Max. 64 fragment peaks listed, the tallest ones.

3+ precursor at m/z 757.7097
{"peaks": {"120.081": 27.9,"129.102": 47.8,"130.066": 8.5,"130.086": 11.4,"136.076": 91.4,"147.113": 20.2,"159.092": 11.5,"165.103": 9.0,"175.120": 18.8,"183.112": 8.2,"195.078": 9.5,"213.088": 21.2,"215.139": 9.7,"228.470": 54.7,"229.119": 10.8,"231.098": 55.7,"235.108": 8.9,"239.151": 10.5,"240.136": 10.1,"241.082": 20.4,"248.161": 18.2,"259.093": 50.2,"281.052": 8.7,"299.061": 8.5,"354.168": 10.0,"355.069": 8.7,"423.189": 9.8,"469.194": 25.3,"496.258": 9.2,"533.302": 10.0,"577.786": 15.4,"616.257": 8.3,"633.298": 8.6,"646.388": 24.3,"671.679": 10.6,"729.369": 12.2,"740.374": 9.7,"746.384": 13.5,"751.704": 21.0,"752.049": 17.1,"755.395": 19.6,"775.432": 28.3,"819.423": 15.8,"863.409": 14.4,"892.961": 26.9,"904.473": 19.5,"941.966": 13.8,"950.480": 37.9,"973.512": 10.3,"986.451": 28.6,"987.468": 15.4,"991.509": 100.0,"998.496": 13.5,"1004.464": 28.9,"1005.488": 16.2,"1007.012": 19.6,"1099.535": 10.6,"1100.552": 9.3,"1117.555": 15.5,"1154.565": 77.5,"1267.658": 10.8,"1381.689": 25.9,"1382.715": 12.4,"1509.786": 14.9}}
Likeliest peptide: EELDFQKNIYSEELRETK
Reliability: confident
Chemical formula: C99H155N25O36 | Monoisotopic mass: 2270.1067 Da | Mass error: +0.3 ppm | Matched intensity: 75% | Bond coverage: 15 of 17 | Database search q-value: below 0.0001 | Measured neutral mass: 2270.107 Da
Fragment assignments: 147.113: y1 +K, 248.161: y2 +T, 533.302: y4 +RE, 646.388: y5 +L, 775.432: y6 +E, 904.473: y7 +E, 991.509: y8 +S, 496.258: y8^2, 1154.565: y9 +Y, 577.786: y9^2, 1267.658: y10 +I, 1381.689: y11 +N, 1509.786: y12 +K, 755.395: y12^2, 819.423: y13^2 +Q, 892.961: y14^2 +F, 950.480: y15^2 +D, 1007.012: y16^2 +L, 671.679: y16^3, 259.093: b2 +EE, 1004.464: b8, 1117.555: b9 +I, 129.102: y1-H2O, 130.086: y1-NH3, 973.512: y8-H2O, 746.384: y12-H2O^2, 941.966: y15-NH3^2, 998.496: y16-NH3^2, 241.082: b2-H2O, 354.168: b3-H2O, 469.194: b4-H2O, 616.257: b5-H2O, 986.451: b8-H2O, 1099.535: b9-H2O, 231.098: a2, 751.704: precursor-H2O^3, 229.119: int. LD, 120.081: immonium F, 136.076: immonium Y

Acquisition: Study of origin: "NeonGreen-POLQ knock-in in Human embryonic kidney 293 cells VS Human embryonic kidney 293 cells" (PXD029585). In terms of species, the sample is from Homo sapiens. The sample: strain: HEK-293T; material: nuclear extract; extract: mNeonGreen-Trap immunoprecipitation. Digestion: trypsin. Fragmentation was carried out by HCD, with Orbitrap Exploris 480 as the instrument.